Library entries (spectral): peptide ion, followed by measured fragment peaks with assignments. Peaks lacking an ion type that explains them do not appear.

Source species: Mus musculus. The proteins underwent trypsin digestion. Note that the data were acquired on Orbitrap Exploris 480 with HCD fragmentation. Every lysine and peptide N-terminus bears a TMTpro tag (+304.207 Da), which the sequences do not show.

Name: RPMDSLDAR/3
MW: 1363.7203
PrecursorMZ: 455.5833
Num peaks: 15
158.093 10 y1-NH3
175.120 26 y1
229.131 8 y2-NH3
231.163 4 b1++
246.158 100 y2
271.177 4 b2-NH3++
305.217 4 intact tag
361.185 3 y3
402.725 8 b4++
446.241 5 b5++
560.297 20 b7++
659.275 4 PMDSLD internal
676.332 6 y6
807.373 2 y7
904.426 18 y8
Match probability: 99%